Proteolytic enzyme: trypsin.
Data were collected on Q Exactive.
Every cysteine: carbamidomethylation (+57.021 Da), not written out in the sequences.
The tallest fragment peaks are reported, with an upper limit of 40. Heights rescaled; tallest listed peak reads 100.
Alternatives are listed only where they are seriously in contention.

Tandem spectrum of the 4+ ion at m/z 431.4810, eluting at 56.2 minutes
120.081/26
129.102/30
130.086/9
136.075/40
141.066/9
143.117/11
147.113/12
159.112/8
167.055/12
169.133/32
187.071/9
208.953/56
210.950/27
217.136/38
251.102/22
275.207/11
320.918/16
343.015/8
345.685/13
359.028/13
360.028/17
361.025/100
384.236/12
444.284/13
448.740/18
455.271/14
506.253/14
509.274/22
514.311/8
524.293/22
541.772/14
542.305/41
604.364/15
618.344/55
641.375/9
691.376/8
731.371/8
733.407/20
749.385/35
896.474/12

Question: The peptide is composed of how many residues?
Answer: Its length is 15 residues.

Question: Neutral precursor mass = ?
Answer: (m/z − 1.00728) × 4 = 1721.895 Da.

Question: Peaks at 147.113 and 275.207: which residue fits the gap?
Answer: They sit 128.094 apart, and that matches lysine (K) (residue mass 128.095).

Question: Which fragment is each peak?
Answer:
b2-NH3²⁺: 120.08
y1-H2O: 129.10
y1-NH3: 130.09
imm(Y): 136.08
y1: 147.11
y4³⁺: 159.11
y2: 275.21
b3: 384.24
y7²⁺: 448.74
b4: 455.27
y8²⁺: 506.25
a5: 514.31
b5-H2O: 524.29
y9²⁺: 541.77
b5: 542.31
y5: 604.36
b6: 641.38
y6: 733.41
y7: 896.47

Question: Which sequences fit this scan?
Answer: VRQASVADYEETVKK (0.99)

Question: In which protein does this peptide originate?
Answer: Alpha-aminoadipic semialdehyde dehydrogenase (ALDH7A1, P49419, Homo sapiens), residues 80 to 94.

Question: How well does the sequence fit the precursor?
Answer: With a calculated m/z of 431.4810, the error comes to 0.0 ppm.

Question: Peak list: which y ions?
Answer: y1, y2, y4, y5, y6, y7, y8 and y9.

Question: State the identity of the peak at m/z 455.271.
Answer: What appears at m/z 455.271 is b4, namely the first 4 residues (VRQA), charge 1+.